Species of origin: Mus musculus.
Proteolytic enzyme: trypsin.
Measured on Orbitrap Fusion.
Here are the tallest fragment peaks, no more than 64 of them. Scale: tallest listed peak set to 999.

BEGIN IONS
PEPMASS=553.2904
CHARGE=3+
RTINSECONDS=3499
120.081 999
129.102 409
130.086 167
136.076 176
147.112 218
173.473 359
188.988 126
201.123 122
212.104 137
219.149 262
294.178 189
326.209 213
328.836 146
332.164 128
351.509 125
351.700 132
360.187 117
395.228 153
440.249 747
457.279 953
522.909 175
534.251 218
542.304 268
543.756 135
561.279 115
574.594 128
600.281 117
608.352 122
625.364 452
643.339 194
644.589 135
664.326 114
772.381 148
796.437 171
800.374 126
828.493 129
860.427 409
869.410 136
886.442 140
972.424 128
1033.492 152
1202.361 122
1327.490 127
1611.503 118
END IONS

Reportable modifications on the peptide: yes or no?
None to report.

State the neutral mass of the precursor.
1656.849 Da, the result of (m/z minus 1.00728) times 3.

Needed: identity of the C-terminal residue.
K, lysine.

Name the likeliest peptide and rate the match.
KTLNPAFNETFTFK (confident)

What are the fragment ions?
147.112: y1; 294.178: y2; 395.228: y3; 542.304: y4; 643.339: y5; 772.381: y6; 886.442: y7; 1033.492: y8; 457.279: b4; 625.364: b6; 129.102: y1-H2O; 130.086: y1-NH3; 869.410: y7-NH3; 543.756: y9-H2O²⁺; 326.209: b3-NH3; 440.249: b4-NH3; 608.352: b6-NH3; 212.104: NP internal; 120.081: immonium F

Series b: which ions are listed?
b4 and b6.

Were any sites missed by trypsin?
The sequence shows 1: after K1.

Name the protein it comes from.
Synaptotagmin-2 (Syt2, P46097), residues 201 to 214 (shared; other genes: 1).